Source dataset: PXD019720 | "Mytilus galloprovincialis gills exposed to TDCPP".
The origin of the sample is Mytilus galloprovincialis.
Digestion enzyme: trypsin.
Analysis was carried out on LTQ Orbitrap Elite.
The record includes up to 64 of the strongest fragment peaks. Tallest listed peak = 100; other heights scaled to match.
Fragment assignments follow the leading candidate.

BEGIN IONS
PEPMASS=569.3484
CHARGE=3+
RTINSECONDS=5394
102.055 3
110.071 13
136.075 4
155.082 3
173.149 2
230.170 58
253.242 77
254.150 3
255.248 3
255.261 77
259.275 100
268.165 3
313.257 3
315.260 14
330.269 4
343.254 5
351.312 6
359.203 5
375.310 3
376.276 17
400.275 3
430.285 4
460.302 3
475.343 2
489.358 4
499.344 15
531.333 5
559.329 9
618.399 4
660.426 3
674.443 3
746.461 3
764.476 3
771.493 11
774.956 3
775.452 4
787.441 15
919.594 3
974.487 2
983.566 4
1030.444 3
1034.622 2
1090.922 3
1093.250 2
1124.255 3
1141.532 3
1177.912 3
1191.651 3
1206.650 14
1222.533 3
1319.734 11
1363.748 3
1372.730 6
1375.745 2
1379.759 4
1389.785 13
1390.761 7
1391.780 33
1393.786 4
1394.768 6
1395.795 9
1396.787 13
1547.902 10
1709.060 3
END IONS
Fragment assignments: imm. E at 102.055, cleaved tag at 230.170, a1 at 315.260, b1 at 343.254, y1 at 376.276, b2 at 430.285, y4++ at 460.302, a3 at 531.333, b3 at 559.329, b5 at 787.441, y4 at 919.594, y5 at 1034.622
Proposed peptide: [TMT6plex]-LSEIDEGK[TMT6plex]K[TMT6plex] - 90%
Modified residues: a TMT 6/10/11-plex tag on the N-terminus, a TMT 6/10/11-plex tag on K8 and a TMT 6/10/11-plex tag on K9
Calculated mass: 1705.0230 Da
Protein match: Enkurin domain-containing protein (MGAL_10B020047, A0A8B6CEM6)